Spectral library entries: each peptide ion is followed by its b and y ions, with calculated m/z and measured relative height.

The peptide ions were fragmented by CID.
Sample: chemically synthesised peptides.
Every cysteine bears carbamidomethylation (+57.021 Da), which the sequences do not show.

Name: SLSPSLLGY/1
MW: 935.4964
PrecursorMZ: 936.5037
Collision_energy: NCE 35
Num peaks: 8
385.208 2 b4
465.271 2 y4
472.240 1 b5
585.324 19 b6
649.356 100 y6
698.408 51 b7
736.388 42 y7
755.430 25 b8

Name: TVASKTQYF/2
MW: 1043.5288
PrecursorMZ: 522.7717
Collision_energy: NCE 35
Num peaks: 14
166.086 3 y1
201.123 27 b2
272.160 4 b3
329.150 7 y2
359.193 2 b4
422.714 2 y7++
440.232 8 b8++
487.287 2 b5
558.256 2 y4
686.351 4 y5
716.394 8 b7
773.383 11 y6
844.420 100 y7
879.457 9 b8

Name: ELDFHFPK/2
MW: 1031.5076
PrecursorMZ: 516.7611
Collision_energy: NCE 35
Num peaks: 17
147.113 1 y1
243.134 22 b2
244.166 45 y2
338.184 27 y5++
358.161 11 b3
391.234 66 y3
395.698 20 y6++
443.708 5 b7++
452.240 49 y7++
505.229 8 b4
528.293 23 y4
642.288 28 b5
675.361 32 y5
789.357 34 b6
790.388 100 y6
886.409 17 b7
903.472 5 y7

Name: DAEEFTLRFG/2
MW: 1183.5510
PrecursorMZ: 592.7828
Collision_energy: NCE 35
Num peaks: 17
187.071 3 b2
223.108 29 y2
316.114 5 b3
379.209 28 y3
435.229 4 y7++
445.157 14 b4
481.733 46 b8++
492.293 17 y4
499.751 10 y8++
555.267 50 b9++
593.341 1 y5
693.273 9 b6
740.409 21 y6
806.357 6 b7
869.452 8 y7
962.458 100 b8
998.494 4 y8

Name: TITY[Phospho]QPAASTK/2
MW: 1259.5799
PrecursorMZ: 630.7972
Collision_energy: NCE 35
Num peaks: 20
215.139 8 b2
248.160 3 y2
316.187 3 b3
335.193 9 y3
406.230 5 y4
473.208 5 y8++
477.267 2 y5
523.731 100 y9++
559.216 5 b4
574.320 30 y6
580.273 4 y10++
687.275 12 b5
702.378 15 y7
784.328 2 b6
855.365 4 b7
926.402 7 b8
945.408 14 y8
1013.434 4 b9
1046.455 78 y9
1114.482 2 b10

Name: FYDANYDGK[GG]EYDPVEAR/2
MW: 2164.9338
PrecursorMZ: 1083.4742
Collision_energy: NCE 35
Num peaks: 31
375.199 5 y3
426.166 4 b3
474.267 1 y4
497.203 2 b4
571.320 100 y5
611.246 4 b5
686.347 20 y6
696.823 1 y11++
774.309 5 b6
778.355 1 y12++
835.376 3 y13++
849.410 19 y7
870.895 18 y14++
889.336 11 b7
928.408 7 y15++
946.358 1 b8
960.900 3 b15++
978.453 31 y8
1009.940 2 y16++
1188.496 11 b9
1220.591 5 y9
1277.612 35 y10
1317.538 8 b10
1392.639 21 y11
1480.602 9 b11
1555.702 10 y12
1595.629 34 b12
1669.745 5 y13
1791.750 4 b14
1920.792 4 b15
1991.829 2 b16

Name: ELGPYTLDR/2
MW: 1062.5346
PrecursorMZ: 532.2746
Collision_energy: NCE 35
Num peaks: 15
175.119 8 y1
243.134 8 b2
290.146 48 y2
300.155 2 b3
334.174 1 y5++
382.701 50 y6++
403.230 75 y3
411.211 91 y7++
467.753 1 y8++
504.278 100 y4
661.319 1 b6
667.341 14 y5
764.394 16 y6
821.415 57 y7
889.430 2 b8